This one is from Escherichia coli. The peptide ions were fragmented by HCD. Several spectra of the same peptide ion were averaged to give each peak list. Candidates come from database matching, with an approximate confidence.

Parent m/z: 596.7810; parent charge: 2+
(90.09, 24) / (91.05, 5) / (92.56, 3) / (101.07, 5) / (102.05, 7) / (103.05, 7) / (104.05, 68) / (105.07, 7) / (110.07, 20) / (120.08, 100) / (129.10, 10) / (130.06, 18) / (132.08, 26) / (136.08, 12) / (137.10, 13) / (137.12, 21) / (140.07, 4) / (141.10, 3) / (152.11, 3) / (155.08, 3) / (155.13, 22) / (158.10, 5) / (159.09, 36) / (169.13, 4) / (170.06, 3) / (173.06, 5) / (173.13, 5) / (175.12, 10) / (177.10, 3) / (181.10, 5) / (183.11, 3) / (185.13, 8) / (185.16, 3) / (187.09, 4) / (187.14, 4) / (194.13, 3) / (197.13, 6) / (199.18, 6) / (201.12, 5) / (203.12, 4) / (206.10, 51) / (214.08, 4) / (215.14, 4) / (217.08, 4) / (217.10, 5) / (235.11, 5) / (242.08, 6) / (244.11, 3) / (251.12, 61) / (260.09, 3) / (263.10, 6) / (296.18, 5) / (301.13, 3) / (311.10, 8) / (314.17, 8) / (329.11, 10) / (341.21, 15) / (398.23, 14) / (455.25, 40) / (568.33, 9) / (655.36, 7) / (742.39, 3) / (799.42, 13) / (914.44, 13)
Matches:
* MFDGSSIGGWK[Label:13C(6)15N(2)], 99%
Modifications: a heavy SILAC label on K11
Calculated monoisotopic mass: 1191.5474 Da
From protein: Glutamine synthetase (glnA, P0A9C5)
Location: 49-59
Order not shown by the fragments: M1-F2
Ions assigned:
- 104.05: imm. M
- 120.08: imm. F
- 137.12: y(1)-H2O
- 155.13: y(1)
- 159.09: imm. W
- 173.06: internal DG
- 173.13: internal SI-CO
- 183.11: internal SI-H2O
- 201.12: internal SI
- 235.11: internal FD-CO
- 242.08: internal DGS-H2O
- 244.11: internal GW
- 251.12: a(2)
- 260.09: internal DGS
- 263.10: internal FD
- 301.13: internal GGW
- 341.21: y(2)
- 398.23: y(3)
- 455.25: y(4)
- 568.33: y(5)
- 655.36: y(6)
- 742.39: y(7)
- 799.42: y(8)
- 914.44: y(9)